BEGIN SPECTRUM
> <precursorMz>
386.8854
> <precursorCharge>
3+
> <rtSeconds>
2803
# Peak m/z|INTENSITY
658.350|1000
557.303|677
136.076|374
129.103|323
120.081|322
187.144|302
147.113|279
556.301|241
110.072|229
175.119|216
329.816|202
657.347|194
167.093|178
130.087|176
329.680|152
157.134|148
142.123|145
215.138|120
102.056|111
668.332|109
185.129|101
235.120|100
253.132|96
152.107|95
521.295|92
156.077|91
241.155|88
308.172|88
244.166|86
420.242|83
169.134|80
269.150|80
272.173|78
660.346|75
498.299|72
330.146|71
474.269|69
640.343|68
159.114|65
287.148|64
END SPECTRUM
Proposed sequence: YLHPPPH(cam)LK - 0.20; YLH(cam)PPPHLK - 0.15
Observed mass: 1157.634 Da
Fragment ions (first sequence): 110.072 [immonium H]; 129.103 [y1-H2O]; 130.087 [y1-NH3]; 136.076 [immonium Y]; 147.113 [y1]; 498.299 [y8++]

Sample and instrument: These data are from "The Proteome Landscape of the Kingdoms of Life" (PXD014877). Sample details: organism: Gallus gallus; fraction: high-pH fraction 7. Protein digestion was performed with trypsin. The measurements used Q Exactive as the mass spectrometer and HCD for fragmentation.